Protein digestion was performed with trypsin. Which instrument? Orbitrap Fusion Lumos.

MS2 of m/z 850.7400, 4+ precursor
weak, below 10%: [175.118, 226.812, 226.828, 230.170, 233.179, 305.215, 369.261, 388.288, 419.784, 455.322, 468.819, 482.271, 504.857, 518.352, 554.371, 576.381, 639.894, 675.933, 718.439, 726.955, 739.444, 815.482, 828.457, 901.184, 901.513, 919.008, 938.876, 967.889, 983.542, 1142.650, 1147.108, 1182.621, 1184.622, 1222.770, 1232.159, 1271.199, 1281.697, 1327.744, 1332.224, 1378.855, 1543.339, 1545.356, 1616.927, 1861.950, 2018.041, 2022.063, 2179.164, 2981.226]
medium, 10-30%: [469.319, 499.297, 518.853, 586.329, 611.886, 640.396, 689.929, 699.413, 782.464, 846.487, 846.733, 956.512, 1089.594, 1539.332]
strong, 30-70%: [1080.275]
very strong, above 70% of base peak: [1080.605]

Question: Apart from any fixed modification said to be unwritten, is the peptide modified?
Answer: Yes, list a TMTpro tag on the N-terminus, a TMTpro tag on K1 and a TMTpro tag on K13.

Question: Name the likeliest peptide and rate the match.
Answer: {"[+304.2071]-K[+304.2071]TVVADGVGQGYK[+304.2071]EVQEISPNLR": "near certain, 99%"}

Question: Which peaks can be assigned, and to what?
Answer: 611.886 (b6++); 1089.594 (y17++); 469.319 (b3++); 586.329 (y5); 518.853 (b4++); 640.396 (b7++); 499.297 (y4); 846.733 (precursor-NH3++++ M+1); 956.512 (y8); 846.487 (precursor-NH3++++); 699.413 (y6); 782.464 (b10++); 689.929 (b8++); 1184.622 (y10); 919.008 (y13++); 419.784 (b2++); 901.513 (b17+++ M+1); 369.261 (b1++); 554.371 (b5++); 1232.159 (y20++); 828.457 (y7); 175.118 (y1); 815.482 (b15+++); 1182.621 (y19++); 718.439 (b9++); 1222.770 (b6); 1147.108 (y18++); 739.444 (b13+++); 901.184 (b17+++); 482.271 (y4-NH3); 1332.224 (y22++); 938.876 (b18+++); 305.215 (cleaved tag); 967.889 (b19+++); 1378.855 (b8); 1281.697 (y21++); 1616.927 (y11)

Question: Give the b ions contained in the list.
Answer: b1, b2, b3, b4, b5, b6, b7, b8, b9, b10, b13, b15, b17, b18 and b19.

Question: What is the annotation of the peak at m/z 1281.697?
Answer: The ion observed at m/z 1281.697 is y21++. It represents the last 21 residues (VVADGVGQGYKEVQEISPNLR), charge 2+.

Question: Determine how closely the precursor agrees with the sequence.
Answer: Theoretical m/z = 850.7409, thus error = -1.0 ppm.